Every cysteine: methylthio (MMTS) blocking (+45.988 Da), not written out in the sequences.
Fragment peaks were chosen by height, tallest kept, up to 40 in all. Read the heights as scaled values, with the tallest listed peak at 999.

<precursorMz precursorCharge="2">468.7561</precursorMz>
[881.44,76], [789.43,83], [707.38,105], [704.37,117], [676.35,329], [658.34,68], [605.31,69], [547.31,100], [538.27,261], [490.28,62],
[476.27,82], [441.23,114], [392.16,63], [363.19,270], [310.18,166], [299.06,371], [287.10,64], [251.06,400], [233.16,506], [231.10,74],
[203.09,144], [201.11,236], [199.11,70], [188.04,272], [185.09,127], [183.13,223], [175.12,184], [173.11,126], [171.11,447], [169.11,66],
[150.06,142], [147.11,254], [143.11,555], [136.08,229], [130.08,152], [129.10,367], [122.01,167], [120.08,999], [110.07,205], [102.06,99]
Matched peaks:
147.11,y1
363.19,y3
476.27,y4
547.31,y5
676.35,y6
789.43,y7
658.34,y6-18
102.06,immonium E
120.08,immonium F
Candidate sequences: {"FIEAISEK": "secure, 99%"}
Mods: none
Formula: C43H69N9O14
Calculated monoisotopic mass: 935.4964 Da
Error: +1.3 ppm
Intensity explained: 27%
Bond coverage: 6 of 7
From protein: RNA cytidine acetyltransferase (NAT10, A0A8V1A820)
Taxon: Gallus gallus
Measured neutral mass: 935.498 Da
Order taken from the database: S6-E7

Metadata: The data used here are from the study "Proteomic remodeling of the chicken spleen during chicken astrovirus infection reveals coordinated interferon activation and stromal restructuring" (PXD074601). The specimen is from Gallus gallus. Sample conditions: strain: specific-pathogen-free White Leghorn; material: spleen; time: 4 days post-infection. Proteins were cut into peptides with trypsin. Analysis was carried out on Q Exactive.